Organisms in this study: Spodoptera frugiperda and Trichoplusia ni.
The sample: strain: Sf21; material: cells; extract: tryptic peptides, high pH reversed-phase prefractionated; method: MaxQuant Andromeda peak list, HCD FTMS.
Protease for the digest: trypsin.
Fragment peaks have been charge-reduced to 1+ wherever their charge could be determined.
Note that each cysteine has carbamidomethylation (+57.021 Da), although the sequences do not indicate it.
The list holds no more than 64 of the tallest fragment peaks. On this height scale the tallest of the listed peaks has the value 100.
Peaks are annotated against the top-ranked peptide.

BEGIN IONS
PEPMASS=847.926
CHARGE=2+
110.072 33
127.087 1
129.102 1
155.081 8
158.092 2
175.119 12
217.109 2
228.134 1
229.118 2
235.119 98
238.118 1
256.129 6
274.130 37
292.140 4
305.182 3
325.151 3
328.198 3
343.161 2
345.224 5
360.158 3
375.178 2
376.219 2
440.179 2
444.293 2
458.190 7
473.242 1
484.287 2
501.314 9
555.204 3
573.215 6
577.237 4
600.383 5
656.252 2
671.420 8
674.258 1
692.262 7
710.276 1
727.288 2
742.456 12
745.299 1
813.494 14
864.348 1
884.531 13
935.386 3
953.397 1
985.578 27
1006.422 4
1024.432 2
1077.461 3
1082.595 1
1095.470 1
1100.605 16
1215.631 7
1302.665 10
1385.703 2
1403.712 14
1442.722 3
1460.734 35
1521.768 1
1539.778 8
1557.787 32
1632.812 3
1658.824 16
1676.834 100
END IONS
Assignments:
| m/z | ion |
|---|---|
| 175.119 | y(1) +R |
| 345.224 | y(3) +GL |
| 444.293 | y(4) +V |
| 501.314 | y(5) +G |
| 600.383 | y(6) +V |
| 671.420 | y(7) +A |
| 742.456 | y(8) +A |
| 813.494 | y(9) +A |
| 884.531 | y(10) +A |
| 985.578 | y(11) +T |
| 1100.605 | y(12) +D |
| 1215.631 | y(13) +D |
| 1302.665 | y(14) +S |
| 1403.712 | y(15) +T |
| 1460.734 | y(16) +G |
| 1557.787 | y(17) +P |
| 235.119 | b(2) +HP |
| 292.140 | b(3) +G |
| 710.276 | b(7) |
| 953.397 | b(10) +TAA |
| 1024.432 | b(11) +A |
| 1095.470 | b(12) +A |
| 158.092 | y(1)-NH3 |
| 328.198 | y(3)-NH3 |
| 484.287 | y(5)-NH3 |
| 1082.595 | y(12)-H2O |
| 1385.703 | y(15)-H2O |
| 1442.722 | y(16)-H2O |
| 1539.778 | y(17)-H2O |
| 217.109 | b(2)-H2O |
| 274.130 | b(3)-H2O |
| 375.178 | b(4)-H2O |
| 577.237 | b(6)-H2O |
| 692.262 | b(7)-H2O |
| 864.348 | b(9)-H2O |
| 935.386 | b(10)-H2O |
| 1006.422 | b(11)-H2O |
| 1077.461 | b(12)-H2O |
| 127.087 | internal PG-CO |
| 155.081 | internal PG |
| 228.134 | internal AVG |
| 238.118 | internal PGT-H2O |
| 256.129 | internal PGT |
| 343.161 | internal PGTS |
| 458.190 | internal PGTSD |
| 573.215 | internal PGTSDD |
| 110.072 | imm. H |
Best match: HPGTSDDTAAAAVGVGLR
Certainty: confident, 99%
Calculated mass: 1693.8384 Da
Bonds covered: 16 of 17
Neutral mass: 1693.837 Da
Order not shown by the fragments: G16-L17